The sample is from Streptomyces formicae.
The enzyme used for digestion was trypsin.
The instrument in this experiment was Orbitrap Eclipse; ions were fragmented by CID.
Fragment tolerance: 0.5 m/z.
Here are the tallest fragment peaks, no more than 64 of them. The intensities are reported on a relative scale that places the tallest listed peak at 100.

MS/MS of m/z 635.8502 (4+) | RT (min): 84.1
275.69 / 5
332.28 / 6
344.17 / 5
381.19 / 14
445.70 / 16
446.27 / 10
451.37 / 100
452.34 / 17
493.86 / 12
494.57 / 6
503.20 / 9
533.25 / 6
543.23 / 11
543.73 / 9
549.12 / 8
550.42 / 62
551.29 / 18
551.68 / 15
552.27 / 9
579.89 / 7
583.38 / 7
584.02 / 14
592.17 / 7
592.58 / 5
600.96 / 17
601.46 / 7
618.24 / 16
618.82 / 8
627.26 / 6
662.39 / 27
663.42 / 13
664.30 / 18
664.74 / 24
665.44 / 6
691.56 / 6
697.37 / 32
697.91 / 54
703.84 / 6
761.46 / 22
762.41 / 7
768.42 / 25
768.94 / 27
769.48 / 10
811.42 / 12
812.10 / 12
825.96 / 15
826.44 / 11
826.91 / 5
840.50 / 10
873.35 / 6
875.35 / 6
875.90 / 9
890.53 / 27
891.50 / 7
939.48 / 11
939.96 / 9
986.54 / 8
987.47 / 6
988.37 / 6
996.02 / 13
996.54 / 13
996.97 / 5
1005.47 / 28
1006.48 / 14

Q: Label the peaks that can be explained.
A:
  451.37 y1
  550.42 y2
  697.91 b9++
  1005.47 b6
  662.39 b3
  890.53 b5 or y13++
  768.42 y11++
  761.46 b4
  551.29 y2 isotope
  452.34 y1 isotope
  825.96 y12++
  1006.48 b6 isotope
  811.42 b11++
  939.48 b14++
  875.90 b13++
  762.41 b4 isotope
  332.28 y3++
  533.25 b2
  275.69 y2++

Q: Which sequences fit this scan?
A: (+304.21)-EVEVEDPYENLGAQLVK(+304.21) (confidence 0.99)

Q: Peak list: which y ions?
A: y1, y2, y3, y11 and y12.

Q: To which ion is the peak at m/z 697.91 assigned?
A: Identity of m/z 697.91: b9++ - the first 9 residues (EVEVEDPYE), charge 2+.

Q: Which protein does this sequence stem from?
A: Chaperonin GroEL (groEL, A0A291QDT9), residues 58 to 74.